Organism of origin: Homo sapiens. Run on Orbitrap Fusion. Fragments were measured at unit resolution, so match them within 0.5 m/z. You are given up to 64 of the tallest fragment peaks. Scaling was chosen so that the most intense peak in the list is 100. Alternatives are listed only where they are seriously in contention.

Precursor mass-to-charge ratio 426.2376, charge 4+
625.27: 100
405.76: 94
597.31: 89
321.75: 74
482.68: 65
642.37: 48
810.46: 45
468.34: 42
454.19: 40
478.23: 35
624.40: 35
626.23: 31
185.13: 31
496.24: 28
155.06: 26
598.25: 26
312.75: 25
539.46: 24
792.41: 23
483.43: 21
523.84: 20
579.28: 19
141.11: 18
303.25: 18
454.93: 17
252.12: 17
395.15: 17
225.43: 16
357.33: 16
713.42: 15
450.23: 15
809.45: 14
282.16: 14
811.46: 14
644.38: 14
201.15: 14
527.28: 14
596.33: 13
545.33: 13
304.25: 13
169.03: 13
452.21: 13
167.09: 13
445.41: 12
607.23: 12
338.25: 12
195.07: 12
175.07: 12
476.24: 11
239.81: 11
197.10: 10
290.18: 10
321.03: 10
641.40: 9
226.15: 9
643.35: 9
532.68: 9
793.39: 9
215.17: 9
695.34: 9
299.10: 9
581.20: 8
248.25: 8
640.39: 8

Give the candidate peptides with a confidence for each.
R[Label:13C(6)15N(4)]GGGGTELGPPAPPR[Label:13C(6)15N(4)]PR[Label:13C(6)15N(4)] 99%

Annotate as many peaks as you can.
141.11 is b3(2+) | 167.09 is y1-18 | 185.13 is y1 | 282.16 is y2 | 321.75 is y5(2+) | 338.25 is b4 | 357.33 is y6(2+) | 395.15 is b5 | 405.76 is y7(2+) | 454.19 is y8(2+) | 478.23 is b6-18 | 482.68 is y9(2+) | 496.24 is b6 | 527.28 is y4-18 | 539.46 is y10(2+) | 545.33 is y4 | 579.28 is b13(2+) | 597.31 is a7 | 607.23 is b7-18 | 624.40 is y5-18 | 625.27 is b7 | 626.23 is b7 iso1 | 642.37 is y5 | 643.35 is y5 iso1 | 713.42 is y6 | 792.41 is y7-18 | 810.46 is y7 | 811.46 is y7 iso1

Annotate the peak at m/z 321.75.
m/z 321.75 is labelled y5(2+), which refers to the last 5 residues (PPRPR), charge 2+.

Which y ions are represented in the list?
y1, y2, y4, y5, y6, y7, y8, y9 and y10.

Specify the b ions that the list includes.
b3, b4, b5, b6, b7 and b13.